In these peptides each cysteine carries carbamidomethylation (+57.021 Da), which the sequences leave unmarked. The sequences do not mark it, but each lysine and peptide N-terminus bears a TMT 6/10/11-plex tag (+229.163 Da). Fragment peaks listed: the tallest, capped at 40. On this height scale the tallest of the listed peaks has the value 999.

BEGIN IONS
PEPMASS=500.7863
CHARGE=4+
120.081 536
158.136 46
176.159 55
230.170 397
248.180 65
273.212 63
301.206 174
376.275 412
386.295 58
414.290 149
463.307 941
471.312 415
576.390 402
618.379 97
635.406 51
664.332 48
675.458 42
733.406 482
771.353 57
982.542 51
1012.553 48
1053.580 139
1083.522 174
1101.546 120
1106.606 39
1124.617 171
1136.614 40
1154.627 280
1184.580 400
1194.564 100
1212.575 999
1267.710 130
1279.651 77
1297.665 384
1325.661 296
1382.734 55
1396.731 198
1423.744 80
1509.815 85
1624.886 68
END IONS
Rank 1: AIGFDIAAGELVLSK, carrying a potassium ion in place of a proton (+37.956 Da) at an undetermined site [0.90]
From protein: Gephyrin (NEMVEDRAFT_v1g171664, A7SKS5) | Location: 347-361 | Taxon: Nematostella vectensis | Neutral mass: 1999.116 Da
Identified fragments: 120.081 -> imm. F; 230.170 -> cleaved tag; 273.212 -> a1; 301.206 -> b1; 376.275 -> y1; 386.295 -> a2; 414.290 -> b2; 463.307 -> y2; 471.312 -> b3; 576.390 -> y3; 618.379 -> b4; 675.458 -> y4; 733.406 -> b5; 1012.553 -> y7; 1136.614 -> y9-H2O; 1154.627 -> y9; 1184.580 -> a10; 1194.564 -> b10-H2O; 1212.575 -> b10; 1267.710 -> y10; 1297.665 -> a11; 1325.661 -> b11; 1382.734 -> y11

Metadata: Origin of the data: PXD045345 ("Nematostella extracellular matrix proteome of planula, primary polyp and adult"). Biological source: Nematostella vectensis. Sample details: material: decellularized mesoglea (extracellular matrix). The proteins underwent trypsin digestion. Instrument for these spectra: Q Exactive.